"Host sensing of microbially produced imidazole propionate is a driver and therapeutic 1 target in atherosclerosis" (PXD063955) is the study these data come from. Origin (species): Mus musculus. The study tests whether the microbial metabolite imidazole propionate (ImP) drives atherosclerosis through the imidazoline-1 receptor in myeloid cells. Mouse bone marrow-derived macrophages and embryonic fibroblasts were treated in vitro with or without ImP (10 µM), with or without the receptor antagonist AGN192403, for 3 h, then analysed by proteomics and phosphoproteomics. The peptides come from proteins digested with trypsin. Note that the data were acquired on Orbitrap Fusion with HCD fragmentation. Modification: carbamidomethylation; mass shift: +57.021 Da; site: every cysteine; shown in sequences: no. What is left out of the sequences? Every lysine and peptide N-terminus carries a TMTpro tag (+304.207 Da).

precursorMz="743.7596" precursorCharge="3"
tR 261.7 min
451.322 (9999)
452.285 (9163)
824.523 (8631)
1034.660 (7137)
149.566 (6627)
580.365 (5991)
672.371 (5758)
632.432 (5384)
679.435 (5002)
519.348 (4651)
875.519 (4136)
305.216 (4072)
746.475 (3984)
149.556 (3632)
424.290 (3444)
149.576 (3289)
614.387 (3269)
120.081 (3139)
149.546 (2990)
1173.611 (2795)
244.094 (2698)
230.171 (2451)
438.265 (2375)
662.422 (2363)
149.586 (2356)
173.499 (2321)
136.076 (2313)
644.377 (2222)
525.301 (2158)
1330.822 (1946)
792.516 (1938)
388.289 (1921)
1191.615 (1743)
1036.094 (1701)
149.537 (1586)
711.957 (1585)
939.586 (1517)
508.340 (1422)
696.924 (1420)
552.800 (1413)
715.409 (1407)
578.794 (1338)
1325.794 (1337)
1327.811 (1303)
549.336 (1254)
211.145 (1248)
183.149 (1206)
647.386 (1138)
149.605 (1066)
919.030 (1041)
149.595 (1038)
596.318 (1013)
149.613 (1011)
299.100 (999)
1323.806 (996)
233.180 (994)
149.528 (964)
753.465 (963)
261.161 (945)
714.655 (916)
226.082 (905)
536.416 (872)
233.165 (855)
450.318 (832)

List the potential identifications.
  TILNENDSVFLVEK (prob. 99%)

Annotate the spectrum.
120.08 = immonium F, 305.22 = whole tag, 451.32 = y1, 519.35 = b2, 580.37 = y2, 632.43 = b3, 679.44 = y3, 746.48 = b4, 792.52 = y4, 875.52 = b5, 939.59 = y5, 1173.61 = b8-H2O, 1191.62 = b8

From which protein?
Protein zwilch homolog (Zwilch, Q8R060), residues 53 to 66.

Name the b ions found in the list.
b2, b3, b4, b5 and b8.

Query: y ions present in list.
y1, y2, y3, y4 and y5.

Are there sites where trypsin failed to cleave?
There are none.